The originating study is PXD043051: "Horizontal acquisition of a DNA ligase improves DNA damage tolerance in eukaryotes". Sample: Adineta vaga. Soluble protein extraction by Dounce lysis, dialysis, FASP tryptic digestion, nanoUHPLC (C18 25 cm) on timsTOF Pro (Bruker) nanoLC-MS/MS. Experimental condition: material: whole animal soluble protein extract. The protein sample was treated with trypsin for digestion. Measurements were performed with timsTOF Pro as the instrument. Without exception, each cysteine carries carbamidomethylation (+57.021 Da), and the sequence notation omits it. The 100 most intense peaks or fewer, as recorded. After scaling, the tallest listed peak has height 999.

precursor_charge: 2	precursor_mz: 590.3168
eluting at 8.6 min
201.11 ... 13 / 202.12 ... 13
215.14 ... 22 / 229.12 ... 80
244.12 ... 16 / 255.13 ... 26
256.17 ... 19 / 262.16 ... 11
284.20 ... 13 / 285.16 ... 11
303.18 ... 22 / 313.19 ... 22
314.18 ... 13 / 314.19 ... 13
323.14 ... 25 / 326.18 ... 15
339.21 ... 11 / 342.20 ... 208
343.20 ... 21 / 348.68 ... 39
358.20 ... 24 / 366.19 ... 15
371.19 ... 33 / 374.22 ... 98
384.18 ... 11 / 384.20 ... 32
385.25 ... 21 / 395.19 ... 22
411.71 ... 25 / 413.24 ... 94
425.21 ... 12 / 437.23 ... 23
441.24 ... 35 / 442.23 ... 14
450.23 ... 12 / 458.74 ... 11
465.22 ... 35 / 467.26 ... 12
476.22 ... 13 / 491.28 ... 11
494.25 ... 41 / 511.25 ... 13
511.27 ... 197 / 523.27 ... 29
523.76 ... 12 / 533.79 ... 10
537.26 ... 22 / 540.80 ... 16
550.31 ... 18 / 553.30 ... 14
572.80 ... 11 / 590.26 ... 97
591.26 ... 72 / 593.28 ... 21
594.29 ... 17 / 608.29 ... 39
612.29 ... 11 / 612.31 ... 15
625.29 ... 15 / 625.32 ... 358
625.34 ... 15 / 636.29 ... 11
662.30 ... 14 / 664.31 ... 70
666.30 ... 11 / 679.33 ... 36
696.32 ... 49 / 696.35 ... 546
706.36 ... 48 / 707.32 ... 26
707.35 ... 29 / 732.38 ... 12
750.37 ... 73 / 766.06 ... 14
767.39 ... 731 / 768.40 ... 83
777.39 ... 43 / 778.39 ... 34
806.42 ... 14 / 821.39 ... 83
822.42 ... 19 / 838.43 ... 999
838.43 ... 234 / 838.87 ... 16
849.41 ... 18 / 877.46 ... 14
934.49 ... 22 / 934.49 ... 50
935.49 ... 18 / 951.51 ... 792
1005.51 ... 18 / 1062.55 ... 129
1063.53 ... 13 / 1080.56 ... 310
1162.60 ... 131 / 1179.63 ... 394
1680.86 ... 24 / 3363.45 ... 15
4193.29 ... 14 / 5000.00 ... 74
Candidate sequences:
1) VEIAAANHAQR, 99%
Mods: none
Formula: C49H82N18O16
Theoretical neutral mass: 1178.6156 Da
Precursor mass error: +2.9 ppm
Share of listed intensity explained: 73%
Bonds covered: 10 of 10
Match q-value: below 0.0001
What each peak is:
y(2)+: 303.18
y(3)+: 374.22
y(4)+: 511.27
y(5)+: 625.32
y(6)+: 696.35
y(6)++: 348.68
y(7)+: 767.39
y(7)++: 384.20
y(8)+: 838.43
y(9)+: 951.51
y(10)+: 1080.56
b(2)+: 229.12
b(3)+: 342.20
b(4)+: 413.24
b(8)+: 806.42
b(9)+: 877.46
b(10)+: 1005.51
y(4)-NH3+: 494.25
y(5)-NH3+: 608.29
y(6)-NH3+: 679.33
y(7)-NH3+: 750.37
y(9)-NH3+: 934.49
y(10)-H2O+: 1062.55
y(10)-NH3+: 1063.53
precursor+: 1179.63
IAA internal: 256.17
y(7)+ isotope: 768.40
y(9)-NH3+ isotope: 935.49